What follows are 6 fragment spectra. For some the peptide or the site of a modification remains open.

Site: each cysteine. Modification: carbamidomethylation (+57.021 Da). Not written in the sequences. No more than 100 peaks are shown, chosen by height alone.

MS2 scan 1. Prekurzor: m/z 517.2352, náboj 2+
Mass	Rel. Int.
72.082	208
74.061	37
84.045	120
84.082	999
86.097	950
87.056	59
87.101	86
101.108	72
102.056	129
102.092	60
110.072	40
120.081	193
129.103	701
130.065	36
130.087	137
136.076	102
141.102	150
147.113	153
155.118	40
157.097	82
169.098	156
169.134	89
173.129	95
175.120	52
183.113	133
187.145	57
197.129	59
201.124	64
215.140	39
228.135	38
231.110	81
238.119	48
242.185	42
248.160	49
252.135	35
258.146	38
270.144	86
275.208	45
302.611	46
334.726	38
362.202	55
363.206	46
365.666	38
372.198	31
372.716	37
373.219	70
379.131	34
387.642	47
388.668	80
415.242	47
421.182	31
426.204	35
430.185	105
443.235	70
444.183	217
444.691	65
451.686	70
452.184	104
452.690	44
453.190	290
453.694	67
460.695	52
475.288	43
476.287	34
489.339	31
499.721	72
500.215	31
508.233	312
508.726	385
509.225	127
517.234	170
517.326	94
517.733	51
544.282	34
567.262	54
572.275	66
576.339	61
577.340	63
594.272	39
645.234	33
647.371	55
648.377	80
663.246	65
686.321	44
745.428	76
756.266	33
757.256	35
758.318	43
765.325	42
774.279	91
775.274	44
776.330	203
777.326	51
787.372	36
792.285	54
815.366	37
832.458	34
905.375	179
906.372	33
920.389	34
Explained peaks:
ion	m/z
imm(E-H2O)	84.045
imm(K-NH3)	84.082
imm(L/I)	86.097
imm(L/I) iso1	87.101
imm(K)	101.108
imm(E)	102.056
y1-H2O	129.103
y1-NH3	130.087
imm(Y)	136.076
y1	147.113
b2	242.185
y2-H2O	258.146
y5-H2O 2+	387.642
b6 2+	444.183
y6-H2O 2+	451.686
y6-NH3 2+	452.184
y6-NH3 2+ iso1	452.690
y6 2+	460.695
precursor-H2O 2+	508.233
precursor-NH3 2+	508.726
precursor-NH3 2+ iso1	509.225
precursor 2+	517.234
precursor 2+ iso1	517.733
int(KE[+37.9469]WY)	645.234
b5	758.318
y5-H2O	774.279
y5	792.285
y6	920.389
First choice: IKEWYEK and a calcium ion in place of two protons (+37.947 Da), position not fixed by the fragments [0.50]

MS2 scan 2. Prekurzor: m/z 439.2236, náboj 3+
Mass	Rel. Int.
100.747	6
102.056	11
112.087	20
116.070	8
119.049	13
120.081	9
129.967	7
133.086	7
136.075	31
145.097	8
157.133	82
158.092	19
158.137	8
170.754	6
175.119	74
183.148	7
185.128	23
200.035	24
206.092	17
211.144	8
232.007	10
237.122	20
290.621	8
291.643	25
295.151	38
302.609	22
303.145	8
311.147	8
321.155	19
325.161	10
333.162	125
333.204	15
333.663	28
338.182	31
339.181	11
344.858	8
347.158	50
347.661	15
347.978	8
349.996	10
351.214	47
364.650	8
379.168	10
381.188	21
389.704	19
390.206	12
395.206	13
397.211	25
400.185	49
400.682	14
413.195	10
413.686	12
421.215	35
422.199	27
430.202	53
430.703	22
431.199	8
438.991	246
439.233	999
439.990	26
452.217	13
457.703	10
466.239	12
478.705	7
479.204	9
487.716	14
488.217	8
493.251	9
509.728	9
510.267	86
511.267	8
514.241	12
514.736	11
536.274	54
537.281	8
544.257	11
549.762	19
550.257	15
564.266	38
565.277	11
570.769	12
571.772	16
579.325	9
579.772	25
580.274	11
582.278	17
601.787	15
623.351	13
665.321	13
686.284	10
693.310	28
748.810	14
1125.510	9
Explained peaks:
ion	m/z
imm(R-NH3)	112.087
imm(Y)	136.075
a2	157.133
y1-NH3	158.092
a2 iso1	158.137
y1	175.119
b2	185.128
y2-NH3	321.155
y2	338.182
y3-H2O	421.215
y3-NH3	422.199
y7 2+	452.217
y8 2+	509.728
y4	510.267
y4 iso1	511.267
y10 2+	601.787
y5	623.351
a6	665.321
b6	693.310
First choice: LALDLEIATYR + a calcium ion in place of two protons (+37.947 Da) (site open) [0.45]; or LALDIEIATYR + a calcium ion in place of two protons (+37.947 Da) (site open) [0.45]
These differ only by I and L, which have the same mass.

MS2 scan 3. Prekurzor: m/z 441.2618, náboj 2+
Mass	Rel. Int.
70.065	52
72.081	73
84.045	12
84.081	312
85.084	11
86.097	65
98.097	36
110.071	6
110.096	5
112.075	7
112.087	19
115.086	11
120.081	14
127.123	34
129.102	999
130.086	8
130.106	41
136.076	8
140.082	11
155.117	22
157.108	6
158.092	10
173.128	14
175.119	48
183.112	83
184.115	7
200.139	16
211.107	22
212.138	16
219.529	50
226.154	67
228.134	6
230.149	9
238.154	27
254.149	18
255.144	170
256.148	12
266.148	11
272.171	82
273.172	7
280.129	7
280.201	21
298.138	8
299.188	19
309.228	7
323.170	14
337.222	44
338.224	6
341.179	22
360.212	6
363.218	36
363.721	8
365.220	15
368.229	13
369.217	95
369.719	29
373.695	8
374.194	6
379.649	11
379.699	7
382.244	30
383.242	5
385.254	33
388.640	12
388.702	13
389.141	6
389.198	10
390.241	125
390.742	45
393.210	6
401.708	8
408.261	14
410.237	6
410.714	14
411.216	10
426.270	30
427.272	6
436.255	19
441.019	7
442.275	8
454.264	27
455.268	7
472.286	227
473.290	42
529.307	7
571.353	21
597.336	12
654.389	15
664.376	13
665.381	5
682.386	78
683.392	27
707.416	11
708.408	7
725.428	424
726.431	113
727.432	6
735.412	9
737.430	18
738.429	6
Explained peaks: -
First choice: no confident match

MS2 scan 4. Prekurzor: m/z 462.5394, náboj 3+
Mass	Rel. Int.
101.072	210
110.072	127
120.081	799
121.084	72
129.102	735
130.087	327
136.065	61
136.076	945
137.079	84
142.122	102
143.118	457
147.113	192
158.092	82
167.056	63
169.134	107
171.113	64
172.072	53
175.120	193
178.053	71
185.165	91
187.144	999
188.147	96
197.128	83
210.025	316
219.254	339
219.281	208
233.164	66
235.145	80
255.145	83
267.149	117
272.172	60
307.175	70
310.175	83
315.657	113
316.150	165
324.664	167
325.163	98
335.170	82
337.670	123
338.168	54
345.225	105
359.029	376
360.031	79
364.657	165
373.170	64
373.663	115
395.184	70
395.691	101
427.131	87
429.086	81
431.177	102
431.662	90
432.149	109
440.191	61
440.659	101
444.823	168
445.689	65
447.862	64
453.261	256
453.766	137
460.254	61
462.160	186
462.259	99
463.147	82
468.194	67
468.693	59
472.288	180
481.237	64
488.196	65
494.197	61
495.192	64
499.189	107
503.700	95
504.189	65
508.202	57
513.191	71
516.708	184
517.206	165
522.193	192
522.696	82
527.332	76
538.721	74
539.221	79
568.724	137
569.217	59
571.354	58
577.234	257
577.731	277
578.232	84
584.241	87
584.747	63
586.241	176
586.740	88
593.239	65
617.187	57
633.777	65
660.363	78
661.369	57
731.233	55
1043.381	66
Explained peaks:
ion	m/z
imm(F)	120.081
imm(F) iso1	121.084
y1-H2O	129.102
y1-NH3	130.087
imm(Y)	136.076
imm(Y) iso1	137.079
y1	147.113
a2	187.144
a2 iso1	188.147
b2-H2O	197.128
y2	310.175
y4	481.237
y8-H2O 2+	503.700
y8-NH3 2+	504.189
b9 2+	538.721
b9 2+ iso1	539.221
y9-H2O 2+	577.234
y9-NH3 2+	577.731
y9-NH3 2+ iso1	578.232
y9 2+	586.241
y9 2+ iso1	586.740
y10-H2O 2+	633.777
y6-H2O	731.233
First choice: TIFFKDDGNYK with a calcium ion in place of two protons (+37.947 Da); the site is not settled [0.90]
Taxon: Aequorea victoria

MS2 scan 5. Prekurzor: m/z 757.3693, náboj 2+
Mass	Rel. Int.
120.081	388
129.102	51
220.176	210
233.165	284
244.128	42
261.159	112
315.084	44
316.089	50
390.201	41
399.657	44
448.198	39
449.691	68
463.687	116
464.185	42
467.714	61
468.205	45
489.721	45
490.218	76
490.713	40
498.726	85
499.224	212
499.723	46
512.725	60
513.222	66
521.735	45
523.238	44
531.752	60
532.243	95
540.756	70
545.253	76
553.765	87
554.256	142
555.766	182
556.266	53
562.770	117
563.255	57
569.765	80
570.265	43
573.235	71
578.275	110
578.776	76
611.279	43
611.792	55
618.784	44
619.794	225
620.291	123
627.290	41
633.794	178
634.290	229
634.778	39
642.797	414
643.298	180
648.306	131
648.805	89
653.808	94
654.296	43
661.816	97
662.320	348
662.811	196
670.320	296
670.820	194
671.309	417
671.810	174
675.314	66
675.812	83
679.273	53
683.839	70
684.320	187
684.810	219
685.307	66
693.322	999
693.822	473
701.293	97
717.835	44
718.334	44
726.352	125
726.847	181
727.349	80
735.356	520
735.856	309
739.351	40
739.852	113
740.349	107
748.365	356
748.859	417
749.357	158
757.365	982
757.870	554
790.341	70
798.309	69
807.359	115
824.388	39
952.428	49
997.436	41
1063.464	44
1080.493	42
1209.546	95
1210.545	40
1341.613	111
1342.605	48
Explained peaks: -
First choice: no reliable match

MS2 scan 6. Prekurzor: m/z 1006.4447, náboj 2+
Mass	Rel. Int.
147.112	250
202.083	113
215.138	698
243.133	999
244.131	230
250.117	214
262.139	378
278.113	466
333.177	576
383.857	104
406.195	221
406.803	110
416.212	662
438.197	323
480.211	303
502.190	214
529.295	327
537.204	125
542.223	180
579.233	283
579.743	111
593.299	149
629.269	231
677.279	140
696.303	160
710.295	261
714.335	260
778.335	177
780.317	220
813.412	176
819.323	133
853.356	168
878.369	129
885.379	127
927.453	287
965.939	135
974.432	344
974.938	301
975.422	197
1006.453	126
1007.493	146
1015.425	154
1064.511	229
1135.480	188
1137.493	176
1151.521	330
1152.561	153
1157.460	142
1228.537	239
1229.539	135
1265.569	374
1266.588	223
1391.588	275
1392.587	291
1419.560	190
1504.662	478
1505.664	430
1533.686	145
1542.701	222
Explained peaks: -
First choice: no confident match

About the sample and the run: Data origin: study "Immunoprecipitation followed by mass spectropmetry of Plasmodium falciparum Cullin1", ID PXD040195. In terms of species, the sample is from Plasmodium falciparum 3D7. Recorded for this sample: material: parasite lysate (asexual erythrocytic stages); genotype: GFP-expressing control; treatment: GFP-Trap immunoprecipitation; time: asynchronous culture; medium: RPMI 1640-albumax with human erythrocytes; extract: GFP-Trap eluate, in-gel tryptic digest. Enzymatic digestion was performed using trypsin. Instrument and fragmentation method: Q Exactive HF, HCD.